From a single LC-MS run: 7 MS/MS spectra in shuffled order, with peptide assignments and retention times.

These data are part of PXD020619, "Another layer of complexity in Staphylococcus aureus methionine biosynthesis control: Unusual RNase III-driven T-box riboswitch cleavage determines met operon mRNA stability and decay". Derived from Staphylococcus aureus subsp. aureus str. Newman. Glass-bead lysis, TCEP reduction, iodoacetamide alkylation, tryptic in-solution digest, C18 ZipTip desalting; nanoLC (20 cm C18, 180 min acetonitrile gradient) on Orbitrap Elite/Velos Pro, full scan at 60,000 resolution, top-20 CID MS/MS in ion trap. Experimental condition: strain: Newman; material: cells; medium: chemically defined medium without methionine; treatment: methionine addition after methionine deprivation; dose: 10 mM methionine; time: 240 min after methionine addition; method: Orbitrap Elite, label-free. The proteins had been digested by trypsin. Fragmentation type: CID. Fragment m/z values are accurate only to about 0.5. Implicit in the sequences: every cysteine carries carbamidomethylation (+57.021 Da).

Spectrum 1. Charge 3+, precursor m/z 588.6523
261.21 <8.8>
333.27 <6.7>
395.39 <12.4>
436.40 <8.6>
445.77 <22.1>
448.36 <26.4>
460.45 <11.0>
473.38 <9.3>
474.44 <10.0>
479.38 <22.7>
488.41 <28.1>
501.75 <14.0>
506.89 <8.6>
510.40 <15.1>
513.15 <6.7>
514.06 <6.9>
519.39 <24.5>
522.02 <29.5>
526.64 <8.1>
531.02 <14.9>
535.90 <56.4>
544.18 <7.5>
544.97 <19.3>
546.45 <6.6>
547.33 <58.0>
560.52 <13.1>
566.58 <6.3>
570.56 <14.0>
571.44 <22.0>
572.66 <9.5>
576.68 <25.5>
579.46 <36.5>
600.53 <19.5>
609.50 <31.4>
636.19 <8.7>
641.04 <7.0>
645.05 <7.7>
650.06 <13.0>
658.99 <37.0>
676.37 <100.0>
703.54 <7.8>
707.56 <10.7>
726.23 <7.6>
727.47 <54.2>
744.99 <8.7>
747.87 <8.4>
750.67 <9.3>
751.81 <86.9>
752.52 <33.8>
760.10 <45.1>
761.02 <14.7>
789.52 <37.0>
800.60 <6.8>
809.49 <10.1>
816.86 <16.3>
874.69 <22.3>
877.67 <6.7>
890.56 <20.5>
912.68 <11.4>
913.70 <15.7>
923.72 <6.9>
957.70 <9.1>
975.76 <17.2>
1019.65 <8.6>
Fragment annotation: y3 +GEK (333.27), y4 +D (448.36), y5 +V (547.33), y6 +E (676.37), y7 +I (789.52), y8 +T (890.56), y8++ (445.77), y9++ +F (519.39), b7 (727.47), b8 +F (874.69), b9 +T (975.76), b9++ (488.41), b10++ +I (544.97), b11++ +E (609.50), b12++ +V (658.99), b14++ +DG (744.99), b15++ +E (809.49), b9-H2O++ (479.38), b10-H2O++ (535.90), b11-H2O++ (600.53), b12-H2O++ (650.06), b13-H2O++ (707.56), b15-H2O++ (800.60), b4-NH3 or y7++ (395.39), b5-NH3 or y9-H2O++ (510.40)
Possible identities: {"IGLKDSIFTIEVDGEK": "very strong, 99%"}
Retention time: 106.5 min

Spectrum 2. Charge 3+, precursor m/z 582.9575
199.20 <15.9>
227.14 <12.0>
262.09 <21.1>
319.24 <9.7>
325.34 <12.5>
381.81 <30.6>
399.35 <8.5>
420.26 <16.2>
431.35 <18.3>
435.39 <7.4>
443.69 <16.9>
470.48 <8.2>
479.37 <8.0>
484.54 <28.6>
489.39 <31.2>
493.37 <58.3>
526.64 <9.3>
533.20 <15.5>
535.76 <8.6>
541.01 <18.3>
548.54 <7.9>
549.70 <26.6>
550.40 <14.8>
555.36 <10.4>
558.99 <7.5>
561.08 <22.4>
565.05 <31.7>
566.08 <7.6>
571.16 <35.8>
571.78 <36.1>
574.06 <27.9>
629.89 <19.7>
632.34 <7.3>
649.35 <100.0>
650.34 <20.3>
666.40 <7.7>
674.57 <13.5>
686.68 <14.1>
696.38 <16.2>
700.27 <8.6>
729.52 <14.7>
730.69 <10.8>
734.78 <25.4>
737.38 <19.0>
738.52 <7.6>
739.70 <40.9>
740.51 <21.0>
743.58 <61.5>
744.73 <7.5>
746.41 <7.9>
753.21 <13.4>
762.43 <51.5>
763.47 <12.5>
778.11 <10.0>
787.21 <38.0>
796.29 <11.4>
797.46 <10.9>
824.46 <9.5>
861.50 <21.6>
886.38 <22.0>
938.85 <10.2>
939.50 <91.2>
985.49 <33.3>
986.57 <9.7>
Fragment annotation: y2 +SR (262.09), y4 +NL (489.39), y5 +C (649.35), y5++ (325.34), y6 +L (762.43), y6++ (381.81), y7 +V (861.50), y7++ (431.35), b7 (886.38), b7++ (443.69), b8 +V (985.49), b8++ (493.37), b10++ +LC (629.89), b12++ +NL (743.58), b13++ +S (787.21), y5-NH3 (632.34), b13-H2O++ (778.11), y5 13C (650.34), y6 13C (763.47), b8 13C (986.57)
Possible identities: {"QHTINYEVLCNLSR": "very strong, 99%"}
Retention time: 69.2 min

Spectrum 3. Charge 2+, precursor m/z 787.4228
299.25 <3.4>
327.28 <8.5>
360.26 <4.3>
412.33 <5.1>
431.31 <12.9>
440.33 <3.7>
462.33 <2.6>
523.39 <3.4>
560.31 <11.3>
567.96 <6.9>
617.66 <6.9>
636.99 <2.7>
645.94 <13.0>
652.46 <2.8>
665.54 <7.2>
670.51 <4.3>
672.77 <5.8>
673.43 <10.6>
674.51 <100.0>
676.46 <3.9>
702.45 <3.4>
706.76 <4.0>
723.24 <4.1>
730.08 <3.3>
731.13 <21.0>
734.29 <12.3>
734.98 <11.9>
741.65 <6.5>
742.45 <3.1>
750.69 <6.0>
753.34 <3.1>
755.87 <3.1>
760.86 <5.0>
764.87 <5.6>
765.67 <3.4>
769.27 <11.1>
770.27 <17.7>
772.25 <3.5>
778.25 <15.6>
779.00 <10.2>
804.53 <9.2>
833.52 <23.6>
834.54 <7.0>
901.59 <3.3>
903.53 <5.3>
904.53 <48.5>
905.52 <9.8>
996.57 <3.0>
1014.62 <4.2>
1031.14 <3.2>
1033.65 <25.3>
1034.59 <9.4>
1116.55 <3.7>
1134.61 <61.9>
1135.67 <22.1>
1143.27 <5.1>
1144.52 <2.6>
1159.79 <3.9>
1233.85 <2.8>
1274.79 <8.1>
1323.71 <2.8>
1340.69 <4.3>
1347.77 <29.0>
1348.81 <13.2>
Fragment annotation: y3 +GKR (360.26), y4 +A (431.31), y5 +E (560.31), y6 +I (673.43), y7 +C (833.52), y8 +A (904.53), y9 +E (1033.65), y10 +T (1134.61), y10++ (567.96), y12++ +GV (645.94), y13 +G (1347.77), y13++ (674.51), y14++ +I (731.13), b5 (440.33), b7 +TE (670.51), b9 +AC (901.59), b10 +I (1014.62), y10-H2O (1116.55), b6-H2O (523.39), b7-H2O (652.46), b10-H2O (996.57), a5 (412.33), prec-H2O++ (778.25), y7 13C (834.54), y8 13C (905.52), y9 13C (1034.59), y10 13C (1135.67), y13 13C (1348.81)
Possible identities: {"IIGGVTEACIEAGKR": "very strong, 99%"}
Retention time: 47.4 min

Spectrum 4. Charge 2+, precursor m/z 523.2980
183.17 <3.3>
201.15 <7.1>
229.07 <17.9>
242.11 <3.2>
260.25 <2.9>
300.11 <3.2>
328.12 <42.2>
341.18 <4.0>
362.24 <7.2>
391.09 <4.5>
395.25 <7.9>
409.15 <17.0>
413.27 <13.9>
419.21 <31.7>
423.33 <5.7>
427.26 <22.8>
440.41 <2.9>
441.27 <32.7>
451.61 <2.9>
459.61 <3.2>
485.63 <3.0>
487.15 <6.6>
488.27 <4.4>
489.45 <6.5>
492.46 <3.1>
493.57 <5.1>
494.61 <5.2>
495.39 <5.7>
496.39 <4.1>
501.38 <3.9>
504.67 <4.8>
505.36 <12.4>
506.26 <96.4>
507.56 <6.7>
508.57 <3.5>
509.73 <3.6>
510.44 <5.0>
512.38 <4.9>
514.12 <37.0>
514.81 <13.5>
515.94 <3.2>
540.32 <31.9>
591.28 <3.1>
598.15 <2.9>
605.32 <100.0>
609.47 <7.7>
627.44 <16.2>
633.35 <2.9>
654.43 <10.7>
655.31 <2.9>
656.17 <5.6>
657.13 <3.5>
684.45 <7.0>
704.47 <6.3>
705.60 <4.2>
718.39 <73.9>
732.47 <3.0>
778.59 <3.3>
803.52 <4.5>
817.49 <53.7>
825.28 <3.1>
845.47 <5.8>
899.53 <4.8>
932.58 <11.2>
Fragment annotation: y3 +SQK (362.24), y4 +G (419.21), y5 +S (506.26), y6 +V (605.32), y7 +L (718.39), y8 +V (817.49), y8++ (409.15), y9 +D (932.58), b2 +ID (229.07), b3 +V (328.12), b4 +L (441.27), b5 +V (540.32), b6 +S (627.44), b7 +G (684.45), b9 +SQ (899.53), b4-H2O (423.33), a2 (201.15), a3 (300.11), a4 (413.27), a5 (512.38), prec-H2O++ (514.12)
Possible identities: {"IDVLVSGSQK": "very strong, 99%"}
Retention time: 46.0 min

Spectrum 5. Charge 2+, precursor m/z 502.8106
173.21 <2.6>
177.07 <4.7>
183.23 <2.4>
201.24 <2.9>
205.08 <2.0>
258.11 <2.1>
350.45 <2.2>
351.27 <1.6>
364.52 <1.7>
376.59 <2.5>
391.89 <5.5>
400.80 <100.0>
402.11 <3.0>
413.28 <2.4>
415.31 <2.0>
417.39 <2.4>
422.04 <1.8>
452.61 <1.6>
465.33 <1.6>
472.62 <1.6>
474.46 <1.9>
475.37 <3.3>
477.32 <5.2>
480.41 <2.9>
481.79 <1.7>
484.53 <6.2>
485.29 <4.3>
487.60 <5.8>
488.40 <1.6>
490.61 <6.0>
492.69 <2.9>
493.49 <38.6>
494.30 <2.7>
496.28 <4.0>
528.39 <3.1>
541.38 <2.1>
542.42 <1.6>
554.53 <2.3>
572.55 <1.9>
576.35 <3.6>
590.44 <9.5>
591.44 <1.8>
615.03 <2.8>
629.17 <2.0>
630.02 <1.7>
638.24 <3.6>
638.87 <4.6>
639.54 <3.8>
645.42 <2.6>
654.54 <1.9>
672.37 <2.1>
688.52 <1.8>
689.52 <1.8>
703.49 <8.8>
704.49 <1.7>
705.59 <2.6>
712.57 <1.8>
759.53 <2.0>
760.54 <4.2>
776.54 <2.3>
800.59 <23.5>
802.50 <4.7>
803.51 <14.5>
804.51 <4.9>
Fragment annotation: y4 (477.32), y5 +L (590.44), y6 +L (703.49), y7 +P (800.59), y7++ (400.80), b4 (415.31), b5 +L (528.39), a2 (177.07), prec-H2O++ (493.49), y5 13C (591.44), y6 13C (704.49)
Possible identities: {"GFPLLTTKK": "very strong, 99%"}
Retention time: 42.1 min

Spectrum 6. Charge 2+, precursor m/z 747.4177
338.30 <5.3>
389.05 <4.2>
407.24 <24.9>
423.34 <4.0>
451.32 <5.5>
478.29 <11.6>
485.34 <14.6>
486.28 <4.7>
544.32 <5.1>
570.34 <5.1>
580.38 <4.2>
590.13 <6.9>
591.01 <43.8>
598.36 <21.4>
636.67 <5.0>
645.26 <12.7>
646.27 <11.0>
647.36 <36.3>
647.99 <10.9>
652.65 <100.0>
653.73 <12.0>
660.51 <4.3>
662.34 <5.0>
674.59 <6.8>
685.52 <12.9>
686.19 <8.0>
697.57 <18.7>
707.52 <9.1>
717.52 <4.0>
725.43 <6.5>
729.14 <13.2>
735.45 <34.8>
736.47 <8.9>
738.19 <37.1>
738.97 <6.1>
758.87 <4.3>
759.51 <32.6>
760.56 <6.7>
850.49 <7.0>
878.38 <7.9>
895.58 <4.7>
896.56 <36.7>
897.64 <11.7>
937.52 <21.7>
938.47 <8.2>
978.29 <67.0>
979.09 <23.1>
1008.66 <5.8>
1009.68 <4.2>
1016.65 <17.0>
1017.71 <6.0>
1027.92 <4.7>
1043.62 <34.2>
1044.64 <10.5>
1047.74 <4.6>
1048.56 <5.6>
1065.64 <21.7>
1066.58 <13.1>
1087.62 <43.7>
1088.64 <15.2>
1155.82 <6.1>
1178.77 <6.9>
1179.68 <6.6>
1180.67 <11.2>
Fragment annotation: y3 +PYK (407.24), y4 +A (478.29), y6 +AL (662.34), y7 +P (759.51), y8 +H (896.56), y9 +F (1043.62), y10 +H (1180.67), y10++ (591.01), y11++ +L (647.36), b4 (451.32), b5 +F (598.36), b6 +H (735.45), b9 +PAL (1016.65), b10 +A (1087.62), b5-H2O (580.38), b6-H2O (717.52), a4 (423.34), a5 (570.34), prec-H2O++ (738.19), b6 13C (736.47), y7 13C (760.56), y8 13C (897.64), b9 13C (1017.71), y9 13C (1044.64), b10 13C (1088.64)
Possible identities: {"TVLHFHPALAPYK": "very strong, 99%"}
Retention time: 52.6 min

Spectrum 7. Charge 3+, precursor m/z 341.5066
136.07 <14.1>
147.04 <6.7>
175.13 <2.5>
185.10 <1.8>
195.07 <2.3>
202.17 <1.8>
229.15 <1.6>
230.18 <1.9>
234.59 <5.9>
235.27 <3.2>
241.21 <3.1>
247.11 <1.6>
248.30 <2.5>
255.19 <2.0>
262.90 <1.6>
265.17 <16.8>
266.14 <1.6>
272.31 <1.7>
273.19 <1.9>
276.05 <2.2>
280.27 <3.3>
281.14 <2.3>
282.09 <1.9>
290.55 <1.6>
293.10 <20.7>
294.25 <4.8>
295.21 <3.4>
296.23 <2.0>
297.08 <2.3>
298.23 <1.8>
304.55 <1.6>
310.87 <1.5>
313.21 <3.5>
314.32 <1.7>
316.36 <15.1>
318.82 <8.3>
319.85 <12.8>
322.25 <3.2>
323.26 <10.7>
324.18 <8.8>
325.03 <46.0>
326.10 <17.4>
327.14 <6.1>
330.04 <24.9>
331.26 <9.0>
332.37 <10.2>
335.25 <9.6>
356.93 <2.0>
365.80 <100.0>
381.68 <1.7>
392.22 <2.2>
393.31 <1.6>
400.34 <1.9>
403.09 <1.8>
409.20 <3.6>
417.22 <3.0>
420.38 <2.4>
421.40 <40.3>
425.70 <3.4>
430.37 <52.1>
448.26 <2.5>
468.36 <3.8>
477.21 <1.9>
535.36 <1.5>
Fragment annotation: y1 +R (175.13), y4 +HGV (468.36), y5++ +Y (316.36), y6++ +V (365.80), y7++ +E (430.37), b2 +YE (293.10), b3 +V (392.22), y7-H2O++ (421.40), a2 (265.17), imm Y (136.07)
Possible identities: {"YEVYHGVR": "very strong, 99%"}
Retention time: 22.0 min